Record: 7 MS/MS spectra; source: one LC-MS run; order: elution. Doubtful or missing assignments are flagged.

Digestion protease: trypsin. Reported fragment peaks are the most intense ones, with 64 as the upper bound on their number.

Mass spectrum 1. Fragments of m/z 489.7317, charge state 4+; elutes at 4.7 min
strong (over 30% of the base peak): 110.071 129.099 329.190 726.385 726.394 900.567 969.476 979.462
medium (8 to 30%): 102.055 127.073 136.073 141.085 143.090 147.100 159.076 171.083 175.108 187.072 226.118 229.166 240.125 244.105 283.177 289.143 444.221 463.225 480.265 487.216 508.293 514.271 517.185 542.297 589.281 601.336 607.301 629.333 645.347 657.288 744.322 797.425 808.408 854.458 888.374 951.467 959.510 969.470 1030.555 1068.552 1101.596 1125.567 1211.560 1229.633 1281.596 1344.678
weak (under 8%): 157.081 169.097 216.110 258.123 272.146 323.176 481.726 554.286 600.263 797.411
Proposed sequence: GDKGEP[+15.9949]GSSGVDGAPGKDGPR
Confidence: moderate
Other contenders: none found
Peak identities: 329.19 = y3, 444.22 = y4, 629.33 = y6, 726.39 = y7, 797.43 = y8, 854.46 = y9, 969.48 = y10, 1068.55 = y11, 1125.57 = y12, 487.22 = b5, 600.26 = b6, 657.29 = b7, 744.32 = b8, 888.37 = b10, 951.47 = y10-H2O, 554.29 = y12-H2O++, 1281.60 = y14-H2O, 226.12 = internal GAP, 283.18 = internal PGK, 102.06 = E immonium

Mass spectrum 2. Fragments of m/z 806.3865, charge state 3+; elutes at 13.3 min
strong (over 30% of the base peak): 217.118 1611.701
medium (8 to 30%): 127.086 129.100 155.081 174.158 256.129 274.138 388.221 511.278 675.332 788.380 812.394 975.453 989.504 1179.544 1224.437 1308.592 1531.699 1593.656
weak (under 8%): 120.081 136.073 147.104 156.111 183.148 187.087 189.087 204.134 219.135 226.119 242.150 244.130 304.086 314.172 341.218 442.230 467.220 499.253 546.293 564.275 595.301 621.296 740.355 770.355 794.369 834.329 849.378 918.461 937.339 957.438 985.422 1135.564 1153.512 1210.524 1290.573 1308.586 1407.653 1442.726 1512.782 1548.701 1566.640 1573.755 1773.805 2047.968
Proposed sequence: ESKPRESGPEPDWSAARGAN[+0.9840]FK
Confidence: weak
Other contenders: ESKPRESGPEPDWSAARGANFK selected as M+1 [very weak]
The 1 Da shift has two readings: isotope or deamidation.
Peak identities under the best match: 442.23 = b4, 1135.56 = y21-H2O++, 189.09 = a2, 120.08 = F immonium

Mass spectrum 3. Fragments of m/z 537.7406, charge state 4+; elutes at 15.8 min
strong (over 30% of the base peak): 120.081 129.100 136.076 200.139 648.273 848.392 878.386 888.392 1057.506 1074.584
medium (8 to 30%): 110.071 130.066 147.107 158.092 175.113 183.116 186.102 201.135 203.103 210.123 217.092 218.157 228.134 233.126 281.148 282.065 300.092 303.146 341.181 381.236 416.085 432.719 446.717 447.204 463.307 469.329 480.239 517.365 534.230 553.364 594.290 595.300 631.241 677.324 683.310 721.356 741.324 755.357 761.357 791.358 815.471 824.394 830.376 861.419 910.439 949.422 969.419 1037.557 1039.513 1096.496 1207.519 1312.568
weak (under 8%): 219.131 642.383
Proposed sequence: GKLDEEYSEFASDDEKER selected as M+1
Confidence: moderate
Other contenders: none found
Peak identities: 791.36 = y6, 878.39 = y7, 949.42 = y8, 1096.50 = y9, 1312.57 = y11, 158.09 = y1-NH3, 1207.52 = y10-H2O, 648.27 = y11-NH3++, 120.08 = F immonium, 136.08 = Y immonium

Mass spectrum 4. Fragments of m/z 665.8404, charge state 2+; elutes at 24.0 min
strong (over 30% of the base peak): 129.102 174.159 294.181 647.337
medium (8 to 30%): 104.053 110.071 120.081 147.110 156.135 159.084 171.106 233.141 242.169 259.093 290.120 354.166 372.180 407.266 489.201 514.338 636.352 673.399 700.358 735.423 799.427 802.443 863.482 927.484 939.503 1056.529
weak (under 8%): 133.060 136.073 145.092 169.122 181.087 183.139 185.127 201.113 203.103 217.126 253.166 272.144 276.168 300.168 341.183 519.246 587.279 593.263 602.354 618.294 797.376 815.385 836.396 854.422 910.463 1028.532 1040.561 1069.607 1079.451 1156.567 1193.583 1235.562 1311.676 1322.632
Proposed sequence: SAMIQVLM[+15.9949]AGHR selected as M+1
Confidence: moderate
Other contenders: none found
Peak identities: 587.28 = y5, 700.36 = y6, 799.43 = y7, 927.48 = y8, 1040.56 = y9, 290.12 = b3, 735.42 = y7-CH4SO, 863.48 = y8-CH4SO, 910.46 = y8-NH3, 104.05 = M immonium, 110.07 = H immonium

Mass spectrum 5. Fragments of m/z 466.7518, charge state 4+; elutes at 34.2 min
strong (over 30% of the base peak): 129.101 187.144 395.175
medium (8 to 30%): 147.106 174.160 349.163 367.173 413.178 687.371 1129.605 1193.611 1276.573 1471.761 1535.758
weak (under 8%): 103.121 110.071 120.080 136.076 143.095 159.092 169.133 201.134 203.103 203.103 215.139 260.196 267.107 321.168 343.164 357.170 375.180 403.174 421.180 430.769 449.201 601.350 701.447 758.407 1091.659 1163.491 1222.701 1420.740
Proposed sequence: TILDNIHEGHVNM[+15.9949]LLK selected as M+1
Confidence: weak
Other contenders: none found
Peak identities: 260.20 = y2, 187.14 = y3++, 1193.61 = y10, 1420.74 = y12, 1535.76 = y13, 215.14 = b2, 129.10 = y1-H2O, 1129.61 = y10-CH4SO, 1471.76 = y13-CH4SO, 343.16 = internal LDN, 110.07 = H immonium

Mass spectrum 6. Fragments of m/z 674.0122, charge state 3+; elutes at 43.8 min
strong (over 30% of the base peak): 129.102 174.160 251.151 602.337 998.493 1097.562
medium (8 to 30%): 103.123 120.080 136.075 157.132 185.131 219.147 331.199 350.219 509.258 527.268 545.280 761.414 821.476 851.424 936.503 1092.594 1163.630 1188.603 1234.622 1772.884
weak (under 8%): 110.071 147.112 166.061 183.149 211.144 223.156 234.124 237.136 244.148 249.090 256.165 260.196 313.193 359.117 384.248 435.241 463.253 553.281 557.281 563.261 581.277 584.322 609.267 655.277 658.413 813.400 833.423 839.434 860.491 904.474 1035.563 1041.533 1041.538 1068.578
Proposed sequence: VFNEDLLFHDQVSSQLK selected as M+1
Confidence: strong
Other contenders: none found
Chemical formula: C91H139N23O29; Bonds covered: 7 of 16
Peak identities: 147.11 = y1, 260.20 = y2, 331.20 = y6++, 904.47 = y8, 1041.53 = y9, 1188.60 = y10, 1772.88 = y15, 129.10 = y1-H2O, 219.15 = a2, 110.07 = H immonium, 120.08 = F immonium

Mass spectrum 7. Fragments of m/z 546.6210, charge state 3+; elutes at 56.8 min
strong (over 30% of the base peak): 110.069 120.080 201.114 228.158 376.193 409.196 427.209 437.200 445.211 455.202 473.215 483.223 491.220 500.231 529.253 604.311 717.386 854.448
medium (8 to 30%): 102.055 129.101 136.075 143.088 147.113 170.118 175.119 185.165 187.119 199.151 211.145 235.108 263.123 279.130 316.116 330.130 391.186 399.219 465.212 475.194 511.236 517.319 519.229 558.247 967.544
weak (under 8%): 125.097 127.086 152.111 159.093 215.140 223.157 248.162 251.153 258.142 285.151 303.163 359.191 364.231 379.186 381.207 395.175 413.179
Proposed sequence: IDAEELIHLIN[+0.9840]SNR
Confidence: strong
Other contenders: none found
Chemical formula: C70H116N20O25; Bonds covered: 8 of 13
Peak identities: 175.12 = y1, 376.19 = y3, 491.22 = y4, 604.31 = y5, 717.39 = y6, 854.45 = y7, 967.54 = y8, 558.25 = b5, 473.22 = y4-H2O, 316.12 = internal DAE, 330.13 = internal AEE, 102.06 = E immonium, 110.07 = H immonium